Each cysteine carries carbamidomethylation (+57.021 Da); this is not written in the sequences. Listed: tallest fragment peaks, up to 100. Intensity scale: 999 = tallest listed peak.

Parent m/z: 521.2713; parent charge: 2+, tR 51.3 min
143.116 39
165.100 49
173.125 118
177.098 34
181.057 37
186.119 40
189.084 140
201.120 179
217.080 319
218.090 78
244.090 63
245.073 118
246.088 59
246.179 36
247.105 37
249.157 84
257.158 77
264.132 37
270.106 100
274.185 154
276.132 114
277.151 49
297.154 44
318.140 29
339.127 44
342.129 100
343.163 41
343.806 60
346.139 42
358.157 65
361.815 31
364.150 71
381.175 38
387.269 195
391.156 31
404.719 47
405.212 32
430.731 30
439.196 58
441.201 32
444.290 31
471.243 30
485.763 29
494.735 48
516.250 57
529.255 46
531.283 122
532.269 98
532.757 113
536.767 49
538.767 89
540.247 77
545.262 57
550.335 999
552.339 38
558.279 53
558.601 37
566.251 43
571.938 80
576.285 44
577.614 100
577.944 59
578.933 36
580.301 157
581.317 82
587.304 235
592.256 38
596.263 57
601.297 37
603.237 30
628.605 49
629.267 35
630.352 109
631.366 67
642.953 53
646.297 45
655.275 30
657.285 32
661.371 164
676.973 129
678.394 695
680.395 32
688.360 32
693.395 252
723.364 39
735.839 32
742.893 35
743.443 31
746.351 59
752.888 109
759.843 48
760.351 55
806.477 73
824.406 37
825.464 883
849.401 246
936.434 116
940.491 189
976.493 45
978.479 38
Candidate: TDFQYIVR
Assignment confidence: almost certain
Modifications: none | Elemental formula: C48H72N12O14 | Calculated mass: 1040.5291 Da | Mass error: -1.0 ppm | Bond coverage: 6 of 7 | Protein: Small ribosomal subunit protein uS13 (rps13, A0A1N5VTS0) | Observed mass: 1040.528 Da
Peak labels:
189.084: a2
217.080: b2
257.158: y2-NH3
274.185: y2
276.132: internal FQ
346.139: b3-H2O
364.150: b3
387.269: y3
404.719: y6-NH3(2+)
405.212: internal QYI
439.196: internal FQY
550.335: y4
655.275: b5
661.371: y5-NH3
678.394: y5
825.464: y6
940.491: y7

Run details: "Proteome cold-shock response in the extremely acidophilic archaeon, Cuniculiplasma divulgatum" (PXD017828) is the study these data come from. The sample originates from Cuniculiplasma divulgatum. Sample details: strain: S5 (JCM 30642T); material: cells; medium: modified DSMZ medium 88. Proteolysis: trypsin.